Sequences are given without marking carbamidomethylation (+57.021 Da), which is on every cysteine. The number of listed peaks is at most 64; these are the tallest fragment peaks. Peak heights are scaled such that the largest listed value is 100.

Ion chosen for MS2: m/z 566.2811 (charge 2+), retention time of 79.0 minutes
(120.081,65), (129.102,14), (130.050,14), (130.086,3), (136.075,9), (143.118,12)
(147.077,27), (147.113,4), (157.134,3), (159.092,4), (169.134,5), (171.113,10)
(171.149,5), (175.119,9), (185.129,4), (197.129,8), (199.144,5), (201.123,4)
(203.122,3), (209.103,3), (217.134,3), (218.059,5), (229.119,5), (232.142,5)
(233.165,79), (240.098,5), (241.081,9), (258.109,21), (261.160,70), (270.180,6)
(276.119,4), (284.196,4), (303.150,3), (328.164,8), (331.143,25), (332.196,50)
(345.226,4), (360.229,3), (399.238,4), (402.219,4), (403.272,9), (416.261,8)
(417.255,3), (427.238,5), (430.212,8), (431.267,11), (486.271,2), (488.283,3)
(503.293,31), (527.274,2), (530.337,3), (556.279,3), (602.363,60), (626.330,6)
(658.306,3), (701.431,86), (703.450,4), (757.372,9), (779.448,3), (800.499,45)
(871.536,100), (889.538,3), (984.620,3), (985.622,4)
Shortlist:
- CGLVPVMVEQ, probable
Modified residues: only the fixed ones
Elemental formula: C48H82N12O15S2
Monoisotopic mass: 1130.5464 Da
Mass error: +1.1 ppm
Explained intensity: 13%
Bond coverage: 7 of 9
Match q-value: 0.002
Measured neutral mass: 1130.548 Da
Peaks accounted for: 147.077 is y(1) | 331.143 is b(3) | 258.109 is y(2)-H2O | 130.050 is y(1)-NH3 | 757.372 is b(7) | 430.212 is b(4) | 626.330 is b(6) | 218.059 is b(2) | 276.119 is y(2) | 402.219 is a(4) | 303.150 is a(3)

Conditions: This sample is of Dicentrarchus labrax origin. Conditions of this sample: material: blood serum. Digestion of the proteins employed trypsin. Data were collected on Orbitrap Exploris 480.